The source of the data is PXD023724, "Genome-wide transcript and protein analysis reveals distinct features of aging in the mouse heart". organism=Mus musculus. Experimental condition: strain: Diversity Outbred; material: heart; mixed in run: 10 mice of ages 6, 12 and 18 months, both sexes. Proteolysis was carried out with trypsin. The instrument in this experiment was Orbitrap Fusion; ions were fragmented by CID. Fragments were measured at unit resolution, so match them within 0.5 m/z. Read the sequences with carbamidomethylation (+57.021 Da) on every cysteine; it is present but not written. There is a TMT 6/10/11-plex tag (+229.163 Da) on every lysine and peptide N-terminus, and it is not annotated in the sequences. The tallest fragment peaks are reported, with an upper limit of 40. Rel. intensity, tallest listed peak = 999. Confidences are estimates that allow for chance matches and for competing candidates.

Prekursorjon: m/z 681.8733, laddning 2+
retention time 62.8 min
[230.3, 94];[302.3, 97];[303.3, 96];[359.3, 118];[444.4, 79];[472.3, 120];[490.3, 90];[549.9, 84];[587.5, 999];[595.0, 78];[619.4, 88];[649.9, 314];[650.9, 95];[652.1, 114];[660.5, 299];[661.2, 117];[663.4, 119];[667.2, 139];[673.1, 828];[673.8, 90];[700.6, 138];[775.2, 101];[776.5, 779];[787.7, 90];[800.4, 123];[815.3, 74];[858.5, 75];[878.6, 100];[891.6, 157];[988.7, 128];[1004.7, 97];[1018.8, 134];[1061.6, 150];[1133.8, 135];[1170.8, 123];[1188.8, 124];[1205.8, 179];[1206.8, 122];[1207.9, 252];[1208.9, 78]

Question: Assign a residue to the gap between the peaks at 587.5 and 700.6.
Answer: The spacing of 113.1 matches leucine or isoleucine (L/I), whose residue mass is 113.1.

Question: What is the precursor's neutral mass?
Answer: 1361.732 Da, found by subtracting 1.00728 from the m/z and multiplying the difference by 2.

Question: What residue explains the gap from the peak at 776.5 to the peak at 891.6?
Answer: It works out to 115.1, which fits aspartate (D) (residue mass 115.0).

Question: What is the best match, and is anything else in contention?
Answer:
* ELDLSSNSLR - near certain, 99%

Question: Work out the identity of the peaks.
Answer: 359.3 [b1+]; 444.4 [a2+]; 472.3 [b2+ or y4-NH3+]; 587.5 [b3+]; 663.4 [y6+]; 673.1 [prec-H2O++]; 673.8 [prec-NH3++]; 700.6 [b4+]; 776.5 [y7+]; 787.7 [b5+]; 891.6 [y8+]; 988.7 [b7+]; 1004.7 [y9+]; 1170.8 [b9-H2O+]; 1188.8 [b9+]

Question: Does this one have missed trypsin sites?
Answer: No.